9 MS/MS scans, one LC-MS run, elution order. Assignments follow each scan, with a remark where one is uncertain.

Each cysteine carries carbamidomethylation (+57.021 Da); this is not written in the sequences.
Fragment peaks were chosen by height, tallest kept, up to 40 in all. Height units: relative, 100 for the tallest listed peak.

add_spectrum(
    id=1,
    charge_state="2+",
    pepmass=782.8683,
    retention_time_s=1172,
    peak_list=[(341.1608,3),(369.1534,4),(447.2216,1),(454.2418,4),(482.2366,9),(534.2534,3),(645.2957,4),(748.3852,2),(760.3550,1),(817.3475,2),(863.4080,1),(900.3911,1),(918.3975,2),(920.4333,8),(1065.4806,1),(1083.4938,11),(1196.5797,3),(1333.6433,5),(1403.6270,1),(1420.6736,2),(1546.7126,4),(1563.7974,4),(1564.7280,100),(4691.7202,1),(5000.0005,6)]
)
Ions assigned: y4 447.22; y5 534.25; y7 748.39; y8 863.41; y9 920.43; y10 1083.49; y11 1196.58; y12 1333.64; y13 1420.67; b4 369.15; b5 482.24; b6 645.30; b8 817.35; b9 918.40; y10-18 1065.48; b9-18 900.39; a5 454.24; parent 1564.73
Candidate sequences:
1. SGSHIYGDTISNADK (confidence 99%)
Modified residues: none

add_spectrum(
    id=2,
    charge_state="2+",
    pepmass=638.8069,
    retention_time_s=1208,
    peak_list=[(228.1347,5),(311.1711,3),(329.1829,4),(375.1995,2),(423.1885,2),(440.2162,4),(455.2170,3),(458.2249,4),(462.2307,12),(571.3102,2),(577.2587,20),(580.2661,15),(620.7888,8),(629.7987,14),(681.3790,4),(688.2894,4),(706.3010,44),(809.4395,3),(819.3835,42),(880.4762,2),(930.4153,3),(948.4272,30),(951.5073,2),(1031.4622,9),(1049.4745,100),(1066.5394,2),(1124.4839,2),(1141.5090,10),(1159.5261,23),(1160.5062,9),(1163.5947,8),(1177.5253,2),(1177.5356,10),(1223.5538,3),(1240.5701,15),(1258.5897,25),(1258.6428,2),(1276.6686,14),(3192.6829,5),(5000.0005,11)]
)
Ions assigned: y3 375.20; y4 462.23; y5 577.26; y6 706.30; y7 819.38; y8 948.43; y9 1049.47; y10 1177.54; b2 228.13; b3 329.18; b4 458.22; b5 571.31; y6-18 688.29; y8-18 930.42; y9-18 1031.46; y10-18 1159.53; y10-17 1160.51; y10-18^2 580.27; b3-18 311.17; b4-18 440.22; parent-18^2 629.80
Candidate sequences:
1. VQTELEDSAER (confidence 99%)
Modified residues: none
Apparently also in the isolation window: LPDAAQGAQHIR/2 at m/z 638.85, with y6 681.38; y7 809.44; y8 880.48; y9 951.51; y10 1066.54; y11 1163.59

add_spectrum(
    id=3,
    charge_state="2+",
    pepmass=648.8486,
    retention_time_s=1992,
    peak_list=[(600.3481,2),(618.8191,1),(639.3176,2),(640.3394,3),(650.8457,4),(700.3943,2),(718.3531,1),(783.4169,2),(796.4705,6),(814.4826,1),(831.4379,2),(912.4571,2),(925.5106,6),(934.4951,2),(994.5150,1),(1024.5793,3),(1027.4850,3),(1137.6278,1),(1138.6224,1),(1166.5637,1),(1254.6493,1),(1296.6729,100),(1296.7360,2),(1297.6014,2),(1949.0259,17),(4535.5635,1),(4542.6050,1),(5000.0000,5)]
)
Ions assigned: y7 783.42; y8 912.46; y9 1027.49; b6 718.35; b7 831.44; y10-17 1166.56; parent 1296.67
Candidate sequences:
1. LRDEGFIYAGR (confidence 90%)
Modified residues: none

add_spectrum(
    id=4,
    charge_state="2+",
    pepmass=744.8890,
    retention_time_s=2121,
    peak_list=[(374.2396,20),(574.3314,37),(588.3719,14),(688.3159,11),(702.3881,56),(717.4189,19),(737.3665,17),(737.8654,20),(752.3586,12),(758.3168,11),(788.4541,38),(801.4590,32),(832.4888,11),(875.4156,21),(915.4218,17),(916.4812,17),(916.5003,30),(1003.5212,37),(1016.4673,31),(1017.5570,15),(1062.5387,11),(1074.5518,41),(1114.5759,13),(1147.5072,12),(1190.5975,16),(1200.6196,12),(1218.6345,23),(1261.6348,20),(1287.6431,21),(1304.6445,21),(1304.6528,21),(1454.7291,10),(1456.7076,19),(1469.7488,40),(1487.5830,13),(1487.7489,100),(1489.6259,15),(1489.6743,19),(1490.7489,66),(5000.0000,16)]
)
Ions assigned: y6 574.33; y7 702.39; y8 801.46; y9 916.48; y10 1003.52; y11 1074.55; y13 1304.64; b7 688.32
Candidate sequences:
1. LATEASDVQGATGIR (confidence 99%)
Modified residues: none

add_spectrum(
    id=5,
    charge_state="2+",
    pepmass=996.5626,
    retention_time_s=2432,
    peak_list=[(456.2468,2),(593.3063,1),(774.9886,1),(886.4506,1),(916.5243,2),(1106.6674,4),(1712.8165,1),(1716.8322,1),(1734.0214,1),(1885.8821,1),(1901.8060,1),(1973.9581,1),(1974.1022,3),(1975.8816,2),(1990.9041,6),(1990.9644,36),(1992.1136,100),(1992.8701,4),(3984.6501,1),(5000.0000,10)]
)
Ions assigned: y10 1106.67; y16 1734.02; b8 886.45; parent 1992.11
Candidate sequences:
1. EEGEILSKPPTRPANILK (confidence 60%)
2. something else (confidence 40%)

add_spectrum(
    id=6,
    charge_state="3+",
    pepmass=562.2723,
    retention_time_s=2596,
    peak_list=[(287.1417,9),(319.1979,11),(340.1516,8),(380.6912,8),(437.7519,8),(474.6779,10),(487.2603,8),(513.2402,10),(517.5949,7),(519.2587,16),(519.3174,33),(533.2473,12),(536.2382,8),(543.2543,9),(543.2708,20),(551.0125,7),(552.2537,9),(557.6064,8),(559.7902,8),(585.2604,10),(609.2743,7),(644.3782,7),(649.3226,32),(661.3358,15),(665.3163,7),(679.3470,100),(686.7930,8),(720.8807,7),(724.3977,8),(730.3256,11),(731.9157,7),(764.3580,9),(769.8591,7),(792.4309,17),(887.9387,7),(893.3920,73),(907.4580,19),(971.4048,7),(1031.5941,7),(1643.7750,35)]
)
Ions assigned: y3 319.20; y5 519.32; y6 679.35; y7 792.43; y8 907.46; b4 536.24; b5 649.32; b7 893.39; b13^2 769.86; y6-18 661.34
Candidate sequences:
1. YKEDIEDICISATK (confidence 99%)
Modified residues: only the fixed ones

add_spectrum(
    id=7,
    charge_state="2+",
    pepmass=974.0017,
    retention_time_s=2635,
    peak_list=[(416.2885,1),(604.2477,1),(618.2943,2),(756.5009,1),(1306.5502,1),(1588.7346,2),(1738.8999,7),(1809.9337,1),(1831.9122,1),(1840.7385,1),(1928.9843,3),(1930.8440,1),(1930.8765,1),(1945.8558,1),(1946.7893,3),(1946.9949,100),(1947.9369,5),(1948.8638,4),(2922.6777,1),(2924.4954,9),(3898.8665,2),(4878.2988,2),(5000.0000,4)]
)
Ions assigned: y4 416.29; y8 756.50; y17 1738.90; y18 1809.93; b5 604.25; b16 1588.73; parent 1946.99
Candidate sequences:
1. HAHEETTDAAQGGLLGLVK (confidence 90%)
Modified residues: none

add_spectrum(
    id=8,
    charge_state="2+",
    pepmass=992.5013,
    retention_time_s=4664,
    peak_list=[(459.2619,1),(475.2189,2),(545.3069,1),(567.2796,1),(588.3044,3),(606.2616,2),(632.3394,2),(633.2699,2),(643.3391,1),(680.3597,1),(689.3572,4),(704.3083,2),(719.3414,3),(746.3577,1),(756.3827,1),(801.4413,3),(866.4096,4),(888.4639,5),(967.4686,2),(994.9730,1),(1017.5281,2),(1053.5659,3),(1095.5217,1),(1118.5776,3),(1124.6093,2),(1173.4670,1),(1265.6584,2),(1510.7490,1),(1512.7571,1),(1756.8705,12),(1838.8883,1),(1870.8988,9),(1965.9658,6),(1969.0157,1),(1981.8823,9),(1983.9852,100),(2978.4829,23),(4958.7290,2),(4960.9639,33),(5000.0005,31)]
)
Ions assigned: y5 545.31; y6 632.34; y7 689.36; y10 1017.53; y11 1118.58; y12 1265.66; y17 1870.90; b4 459.26; b5 588.30; b6 719.34; b7 866.41; b8 967.47; b9 1095.52; b14 1510.75; parent 1983.99
Candidate sequences:
1. IPTFEMFTQSLGSAQQAK (confidence 90%)
Modified residues: none
Apparently also in the isolation window: LIPCDFIAPVETQNPIR/2 at m/z 992.02, with b6 746.36; y9 1053.57; y10 1124.61; y15 1756.87

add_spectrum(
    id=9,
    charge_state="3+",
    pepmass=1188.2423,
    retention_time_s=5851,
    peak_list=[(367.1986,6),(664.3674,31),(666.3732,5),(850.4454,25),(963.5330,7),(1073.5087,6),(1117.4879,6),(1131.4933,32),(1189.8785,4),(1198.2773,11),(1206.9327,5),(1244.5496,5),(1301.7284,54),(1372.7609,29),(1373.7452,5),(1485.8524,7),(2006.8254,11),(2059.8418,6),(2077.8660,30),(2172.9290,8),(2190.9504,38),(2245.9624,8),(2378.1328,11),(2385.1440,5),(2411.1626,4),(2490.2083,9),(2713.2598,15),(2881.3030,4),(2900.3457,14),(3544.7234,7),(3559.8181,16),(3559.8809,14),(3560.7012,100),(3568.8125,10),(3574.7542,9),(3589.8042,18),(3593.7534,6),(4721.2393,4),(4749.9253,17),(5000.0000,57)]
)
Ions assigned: y3 367.20; y6 664.37; y7 850.45; y8 963.53; y11 1301.73; y12 1372.76; y22 2490.21; b9 1073.51; b19 2190.95; b20^2 1131.49; b24 2713.26; y21-18 2385.14; b19-18 2172.93; b25-18 2881.30
Candidate sequences:
1. EHGNFFDLLSEDTDDREAVAPQLLWPSIYGK (confidence 60%)
2. something else (confidence 40%)

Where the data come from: The sample analysed here came from Adineta vaga. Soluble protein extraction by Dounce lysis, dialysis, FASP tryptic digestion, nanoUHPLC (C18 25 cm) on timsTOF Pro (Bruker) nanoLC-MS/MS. The sample: material: whole animal soluble protein extract. Protein digestion was performed with trypsin. Analysis was carried out on timsTOF Pro.